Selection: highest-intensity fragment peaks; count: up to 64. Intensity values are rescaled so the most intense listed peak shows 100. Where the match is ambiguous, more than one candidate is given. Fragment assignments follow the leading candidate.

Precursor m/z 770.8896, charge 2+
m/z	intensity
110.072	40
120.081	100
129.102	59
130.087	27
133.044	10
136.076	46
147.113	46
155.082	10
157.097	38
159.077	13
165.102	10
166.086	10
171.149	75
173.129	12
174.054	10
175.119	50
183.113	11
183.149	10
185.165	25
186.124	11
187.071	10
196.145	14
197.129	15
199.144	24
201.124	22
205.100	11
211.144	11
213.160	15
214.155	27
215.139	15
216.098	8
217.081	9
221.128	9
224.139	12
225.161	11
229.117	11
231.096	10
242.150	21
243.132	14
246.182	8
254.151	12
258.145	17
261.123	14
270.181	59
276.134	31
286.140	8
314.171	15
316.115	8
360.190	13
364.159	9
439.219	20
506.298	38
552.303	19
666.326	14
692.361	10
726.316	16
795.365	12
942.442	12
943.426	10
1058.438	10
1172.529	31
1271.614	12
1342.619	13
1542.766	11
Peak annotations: 147.11 [y1]; 246.18 [y2]; 506.30 [y4]; 666.33 [y5]; 795.37 [y6]; 942.44 [y7]; 1172.53 [y9]; 157.10 [b2]; 270.18 [b3]; 130.09 [y1-NH3]; 129.10 [a2]; 360.19 [PYV internal]; 120.08 [immonium F]; 133.04 [immonium C(cam)]; 136.08 [immonium Y]
Sequence: GVLVTEFEC[+57.0215]PYVK
Certainty: 99%
PTMs: carbamidomethylation on C9 | Chemical formula: C71H109N15O21S | Calculated mass: 1539.7643 Da | Precursor mass error: +0.2 ppm | Explained intensity: 39% | Bond coverage: 9 of 12 | Measured neutral mass: 1539.765 Da | Residues whose order the peaks leave open: G1-V2, T5-E6, P10-Y11

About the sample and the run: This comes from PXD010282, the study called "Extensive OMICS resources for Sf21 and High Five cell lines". Species listed for the study: Spodoptera frugiperda and Trichoplusia ni. The sample: strain: Sf21; material: cells; extract: tryptic peptides, high pH reversed-phase prefractionated; method: MaxQuant Andromeda peak list, HCD FTMS. Peptides were generated by digestion with trypsin. Charge deconvolution was applied to those fragments whose charge was readable.